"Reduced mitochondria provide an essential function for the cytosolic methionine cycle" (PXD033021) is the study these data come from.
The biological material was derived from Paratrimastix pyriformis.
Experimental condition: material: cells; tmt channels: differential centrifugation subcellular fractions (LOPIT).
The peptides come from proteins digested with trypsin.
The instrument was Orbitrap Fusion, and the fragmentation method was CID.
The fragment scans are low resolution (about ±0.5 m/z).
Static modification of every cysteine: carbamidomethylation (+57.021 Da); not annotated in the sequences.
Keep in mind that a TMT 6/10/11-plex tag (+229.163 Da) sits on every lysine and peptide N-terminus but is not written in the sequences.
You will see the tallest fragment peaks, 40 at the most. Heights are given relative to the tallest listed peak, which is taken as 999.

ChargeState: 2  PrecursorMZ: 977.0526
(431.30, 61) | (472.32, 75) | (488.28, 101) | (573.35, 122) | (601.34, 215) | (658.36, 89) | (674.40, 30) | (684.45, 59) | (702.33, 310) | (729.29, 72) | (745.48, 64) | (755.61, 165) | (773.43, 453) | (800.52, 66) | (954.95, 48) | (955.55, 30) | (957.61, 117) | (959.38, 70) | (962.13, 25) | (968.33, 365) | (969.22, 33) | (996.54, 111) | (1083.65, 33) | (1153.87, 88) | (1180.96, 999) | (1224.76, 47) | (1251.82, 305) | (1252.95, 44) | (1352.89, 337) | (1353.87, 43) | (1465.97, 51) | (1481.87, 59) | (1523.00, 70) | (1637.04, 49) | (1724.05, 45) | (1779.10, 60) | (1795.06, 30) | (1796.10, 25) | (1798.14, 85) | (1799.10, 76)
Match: SNGLTAPSPVAQEALLR (confident)
Molecular formula: C82[13C]4H146N23[15N]O27
Calculated monoisotopic mass: 1952.0894 Da
Mass error: +0.6 ppm
Explained intensity: 89%
Cleavages seen: 12 of 16
From protein: Narbonolide/10-deoxymethynolide synthase PikA1 (PAPYR_8948, A0ABQ8U9J5)
Residues: 1271-1287
Taxon: Paratrimastix pyriformis
Observed mass: 1952.091 Da
Peak assignments:
ion	m/z
b2	431.30
y4	472.32
b3	488.28
a4	573.35
y5 or b4	601.34
a5	674.40
b5-H2O	684.45
b5	702.33
y6	729.29
a6	745.48
b6-H2O	755.61
b6	773.43
y7	800.52
b8	957.61
parent-H2O++	968.33
y9	996.54
y10	1083.65
b10	1153.87
y11	1180.96
b11	1224.76
y12	1251.82
y12 13C	1252.95
y13	1352.89
y13 13C	1353.87
y14	1465.97
b13	1481.87
y15	1523.00
y16	1637.04
b16	1779.10